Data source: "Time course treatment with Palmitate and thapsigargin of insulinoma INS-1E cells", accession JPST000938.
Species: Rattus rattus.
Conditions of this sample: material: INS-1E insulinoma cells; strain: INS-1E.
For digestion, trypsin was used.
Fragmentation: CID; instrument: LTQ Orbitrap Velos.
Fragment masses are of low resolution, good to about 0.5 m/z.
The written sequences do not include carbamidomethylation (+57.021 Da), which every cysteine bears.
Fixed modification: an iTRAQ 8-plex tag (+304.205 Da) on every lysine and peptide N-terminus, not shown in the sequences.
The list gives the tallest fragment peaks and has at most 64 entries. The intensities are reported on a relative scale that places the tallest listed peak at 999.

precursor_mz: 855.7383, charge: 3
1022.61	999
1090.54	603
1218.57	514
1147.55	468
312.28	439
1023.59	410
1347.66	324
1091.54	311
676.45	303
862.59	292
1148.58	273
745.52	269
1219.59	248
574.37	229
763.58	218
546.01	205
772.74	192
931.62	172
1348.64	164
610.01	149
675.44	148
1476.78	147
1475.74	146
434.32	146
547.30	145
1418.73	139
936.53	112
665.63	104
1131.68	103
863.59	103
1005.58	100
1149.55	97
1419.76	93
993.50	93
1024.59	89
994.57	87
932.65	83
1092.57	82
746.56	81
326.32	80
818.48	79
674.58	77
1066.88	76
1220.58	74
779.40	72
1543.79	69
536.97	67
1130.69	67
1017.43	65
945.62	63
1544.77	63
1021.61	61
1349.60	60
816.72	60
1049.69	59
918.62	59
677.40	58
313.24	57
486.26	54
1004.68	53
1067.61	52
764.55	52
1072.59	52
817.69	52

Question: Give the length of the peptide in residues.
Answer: The peptide has 20 residues.

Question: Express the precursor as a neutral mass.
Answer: A neutral mass of 2564.193 Da follows from (m/z − 1.00728) × 3.

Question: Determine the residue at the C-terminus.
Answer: Arginine (R).

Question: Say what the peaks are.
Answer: 1022.61 b6 | 1090.54 y9 | 1218.57 y11 | 1147.55 y10 | 312.28 y2 | 1023.59 b6+i | 1347.66 y12 | 1091.54 y9+i | 676.45 b3 | 862.59 b5 | 1148.58 y10+i | 745.52 b4-H2O | 1219.59 y11+i | 574.37 y4 | 763.58 b4 or y14-H2O(2+) | 546.01 y9(2+) | 772.74 y14(2+) | 1348.64 y12+i | 610.01 y11(2+) | 675.44 y5 | 1476.78 b11+i | 1475.74 b11 | 434.32 b1 | 547.30 b2 | 1418.73 b10 | 936.53 y7 | 863.59 b5+i | 1005.58 b6-NH3 | 1419.76 b10+i | 993.50 y8 | 746.56 b4-H2O+i | 818.48 y6-NH3 | 1066.88 y19(2+) | 1543.79 y14 | 945.62 y17(2+) | 1544.77 y14+i | 677.40 b3+i | 1004.68 b6-H2O | 1072.59 y9-H2O

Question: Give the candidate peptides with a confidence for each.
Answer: ELESVCPVEAGPGTCTFDHR 99%